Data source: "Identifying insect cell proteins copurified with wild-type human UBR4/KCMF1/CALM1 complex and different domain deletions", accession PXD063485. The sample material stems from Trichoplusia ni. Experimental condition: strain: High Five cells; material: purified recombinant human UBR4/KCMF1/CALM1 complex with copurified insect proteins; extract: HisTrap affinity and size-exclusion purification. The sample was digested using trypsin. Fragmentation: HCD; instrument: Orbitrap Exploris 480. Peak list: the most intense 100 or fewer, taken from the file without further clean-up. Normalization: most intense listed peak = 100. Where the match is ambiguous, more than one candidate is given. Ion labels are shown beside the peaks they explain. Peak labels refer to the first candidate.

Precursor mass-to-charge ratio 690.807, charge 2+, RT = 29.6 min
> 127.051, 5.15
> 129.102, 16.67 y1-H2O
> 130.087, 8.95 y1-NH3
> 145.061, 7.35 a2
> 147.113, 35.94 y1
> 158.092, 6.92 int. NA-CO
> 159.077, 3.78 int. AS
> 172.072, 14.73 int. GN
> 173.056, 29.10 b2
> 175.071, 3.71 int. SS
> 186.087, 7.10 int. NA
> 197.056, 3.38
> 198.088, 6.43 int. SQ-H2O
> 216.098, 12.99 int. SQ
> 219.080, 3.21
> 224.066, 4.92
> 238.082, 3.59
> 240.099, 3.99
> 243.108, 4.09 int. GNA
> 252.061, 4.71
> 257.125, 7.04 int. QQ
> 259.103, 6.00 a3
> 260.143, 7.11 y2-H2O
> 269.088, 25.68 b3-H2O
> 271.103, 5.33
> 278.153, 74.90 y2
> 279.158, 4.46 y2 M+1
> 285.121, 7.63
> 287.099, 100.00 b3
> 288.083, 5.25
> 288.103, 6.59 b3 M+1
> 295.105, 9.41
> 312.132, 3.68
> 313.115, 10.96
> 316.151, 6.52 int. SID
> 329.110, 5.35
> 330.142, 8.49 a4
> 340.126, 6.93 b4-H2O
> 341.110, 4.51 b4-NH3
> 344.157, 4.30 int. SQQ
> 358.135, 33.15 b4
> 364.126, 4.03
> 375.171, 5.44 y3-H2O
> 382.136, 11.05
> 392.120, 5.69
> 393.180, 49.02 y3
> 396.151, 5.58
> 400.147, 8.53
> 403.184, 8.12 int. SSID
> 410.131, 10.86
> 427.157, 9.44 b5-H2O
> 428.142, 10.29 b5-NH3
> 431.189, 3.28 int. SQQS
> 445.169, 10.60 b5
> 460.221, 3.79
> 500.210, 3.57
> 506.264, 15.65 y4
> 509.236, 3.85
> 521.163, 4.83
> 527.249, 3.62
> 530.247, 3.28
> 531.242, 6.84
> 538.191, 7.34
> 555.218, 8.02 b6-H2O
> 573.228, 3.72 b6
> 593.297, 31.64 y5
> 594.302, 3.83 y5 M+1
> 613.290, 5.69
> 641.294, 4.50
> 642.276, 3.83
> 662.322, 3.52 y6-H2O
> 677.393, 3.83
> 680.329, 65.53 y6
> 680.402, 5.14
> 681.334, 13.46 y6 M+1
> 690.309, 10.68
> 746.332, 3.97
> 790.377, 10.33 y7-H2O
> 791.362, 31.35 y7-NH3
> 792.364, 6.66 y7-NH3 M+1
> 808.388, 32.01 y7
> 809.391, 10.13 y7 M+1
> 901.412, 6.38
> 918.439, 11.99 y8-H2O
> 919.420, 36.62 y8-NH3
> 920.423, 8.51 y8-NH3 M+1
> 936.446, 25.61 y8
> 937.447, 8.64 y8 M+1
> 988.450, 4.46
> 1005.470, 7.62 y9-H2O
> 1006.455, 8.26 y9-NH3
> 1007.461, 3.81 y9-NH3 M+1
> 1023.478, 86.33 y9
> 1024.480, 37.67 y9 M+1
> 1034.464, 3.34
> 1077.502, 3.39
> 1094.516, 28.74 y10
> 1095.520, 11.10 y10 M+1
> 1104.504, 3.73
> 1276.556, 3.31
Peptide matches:
- DGNASQQSSIDMK (99%)
Modified residues: none
Molecular formula: C53H89N17O24S
Matched intensity: 83%
Precursor neutral mass: 1379.599 Da
Stretches of unproven order: D1-G2